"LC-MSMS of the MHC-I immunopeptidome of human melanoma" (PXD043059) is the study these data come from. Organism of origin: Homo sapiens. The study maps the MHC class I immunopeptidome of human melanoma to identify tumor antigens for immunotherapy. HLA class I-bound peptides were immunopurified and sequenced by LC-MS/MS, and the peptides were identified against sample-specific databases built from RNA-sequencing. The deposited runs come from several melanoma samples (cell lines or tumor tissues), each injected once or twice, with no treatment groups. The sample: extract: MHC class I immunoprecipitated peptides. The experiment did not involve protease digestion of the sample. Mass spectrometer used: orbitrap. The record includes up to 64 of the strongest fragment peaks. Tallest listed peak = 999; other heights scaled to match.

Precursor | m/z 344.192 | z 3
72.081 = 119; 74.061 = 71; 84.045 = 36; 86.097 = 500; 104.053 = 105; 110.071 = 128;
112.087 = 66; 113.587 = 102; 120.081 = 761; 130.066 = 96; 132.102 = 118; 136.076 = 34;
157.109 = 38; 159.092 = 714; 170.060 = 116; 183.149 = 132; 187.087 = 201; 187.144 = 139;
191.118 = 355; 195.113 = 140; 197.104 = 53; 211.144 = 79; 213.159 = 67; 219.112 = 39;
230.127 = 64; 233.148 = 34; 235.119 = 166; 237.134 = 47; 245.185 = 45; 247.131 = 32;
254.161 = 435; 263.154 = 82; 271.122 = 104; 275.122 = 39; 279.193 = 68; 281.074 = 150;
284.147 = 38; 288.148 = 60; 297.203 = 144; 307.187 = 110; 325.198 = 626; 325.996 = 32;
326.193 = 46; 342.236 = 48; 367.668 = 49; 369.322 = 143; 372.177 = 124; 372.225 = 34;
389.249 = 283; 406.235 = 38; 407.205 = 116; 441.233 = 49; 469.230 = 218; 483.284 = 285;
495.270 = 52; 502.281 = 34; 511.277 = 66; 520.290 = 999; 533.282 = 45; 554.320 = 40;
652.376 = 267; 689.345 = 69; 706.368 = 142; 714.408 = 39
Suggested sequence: RPAWMRTL
Confidence in the match: 99%
Lower-ranked matches: none
Elemental formula: C46H75N15O10S; Monoisotopic mass: 1029.5542 Da; Share of listed intensity explained: 52%; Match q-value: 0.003; From protein: Cytoplasmic dynein 1 heavy chain 1 (DYNC1H1, Q14204); Protein's organism: Homo sapiens; Observed mass: 1029.554 Da; Order taken from the database: R1-P2
Assignments: imm(T) at 74.061 | imm(L/I) at 86.097 | imm(M) at 104.053 | imm(R-17) at 112.087 | y(1) at 132.102 | imm(W) at 159.092 | y(2) at 233.148 | b(2)-17 at 237.134 | b(2) at 254.161 | internal MR at 288.148 | a(3) at 297.203 | b(3)-18 at 307.187 | b(3) at 325.198 | y(3)-17 at 372.225 | y(3) at 389.249 | b(7)-18^2 at 441.233 | a(4) at 483.284 | y(4)-18 at 502.281 | b(4) at 511.277 | y(4) at 520.290 | y(5)-17 at 689.345 | y(5) at 706.368